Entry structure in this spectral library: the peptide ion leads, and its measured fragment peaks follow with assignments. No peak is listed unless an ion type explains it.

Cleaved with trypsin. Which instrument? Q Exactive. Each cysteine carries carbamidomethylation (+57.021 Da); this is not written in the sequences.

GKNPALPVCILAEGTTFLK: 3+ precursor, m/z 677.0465
102.056 45 E immonium
120.081 67 F immonium
129.103 95 y(1)-18
130.087 54 y(1)-17
133.043 37 C(cam) immonium
147.113 52 y(1)
169.098 25 b(2)-17
204.135 100 y(3)(2+)
260.198 20 y(2)
283.141 22 b(3)-17
357.159 42 internal PVC
581.345 34 b(6)
609.330 31 b(12)-17(2+)
666.385 36 y(6)
795.423 31 y(7)
866.468 67 y(8)
937.489 21 b(9)
979.555 24 y(9)
ID confidence: 0.99